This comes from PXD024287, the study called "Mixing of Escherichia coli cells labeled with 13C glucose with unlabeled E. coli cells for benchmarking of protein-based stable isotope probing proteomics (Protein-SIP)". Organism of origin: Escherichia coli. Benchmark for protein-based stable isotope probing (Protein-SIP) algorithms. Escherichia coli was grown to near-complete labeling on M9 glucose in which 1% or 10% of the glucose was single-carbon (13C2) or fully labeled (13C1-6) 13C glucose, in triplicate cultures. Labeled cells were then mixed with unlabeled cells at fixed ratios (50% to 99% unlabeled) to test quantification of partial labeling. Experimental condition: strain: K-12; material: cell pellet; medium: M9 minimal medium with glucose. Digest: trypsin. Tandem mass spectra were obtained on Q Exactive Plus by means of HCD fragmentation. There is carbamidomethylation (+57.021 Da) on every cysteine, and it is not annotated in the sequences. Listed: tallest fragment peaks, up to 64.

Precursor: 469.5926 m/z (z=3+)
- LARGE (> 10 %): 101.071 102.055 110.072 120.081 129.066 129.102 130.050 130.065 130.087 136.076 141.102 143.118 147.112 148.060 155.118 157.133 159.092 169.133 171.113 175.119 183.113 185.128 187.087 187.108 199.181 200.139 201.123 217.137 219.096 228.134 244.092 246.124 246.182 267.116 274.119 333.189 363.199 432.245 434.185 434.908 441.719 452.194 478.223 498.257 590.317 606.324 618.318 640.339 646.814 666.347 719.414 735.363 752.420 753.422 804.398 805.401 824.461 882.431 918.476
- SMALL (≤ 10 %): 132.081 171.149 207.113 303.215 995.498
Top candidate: NIALIFEKDSTR
Est. probability: 99%
Competing matches: n/a
PTMs: none
Matched intensity: 27%
Taxon: Escherichia coli
Observed mass: 1405.756 Da
Residues the ladder does not order: N1-I2, A3-L4, S10-T11
Ions assigned: 102.055 is E immonium, 120.081 is F immonium, 175.119 is y1, 200.139 is a2, 228.134 is b2, 363.199 is y3, 441.719 is y7^2+, 478.223 is y4, 498.257 is y8^2+, 590.317 is y10^2+, 606.324 is y5, 735.363 is y6, 882.431 is y7